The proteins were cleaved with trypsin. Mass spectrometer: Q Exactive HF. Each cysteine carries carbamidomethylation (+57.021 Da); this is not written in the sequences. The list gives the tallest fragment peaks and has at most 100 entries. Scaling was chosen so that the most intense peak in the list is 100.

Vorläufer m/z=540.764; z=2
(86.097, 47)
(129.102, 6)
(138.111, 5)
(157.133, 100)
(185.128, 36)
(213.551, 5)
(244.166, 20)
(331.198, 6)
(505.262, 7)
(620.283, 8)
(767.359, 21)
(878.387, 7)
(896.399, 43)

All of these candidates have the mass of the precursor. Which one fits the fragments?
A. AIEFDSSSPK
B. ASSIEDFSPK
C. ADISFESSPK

Answer: A
The matched b and y ions number 7 for A, 2 for B and 2 for C.

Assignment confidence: 99%
Peak assignments: 244.166 (y2+) | 331.198 (y3+) | 505.262 (y5+) | 620.283 (y6+) | 767.359 (y7+) | 896.399 (y8+) | 185.128 (b2+) | 129.102 (y1-H2O+) | 878.387 (y8-H2O+) | 157.133 (a2+) | 86.097 (L/I immonium)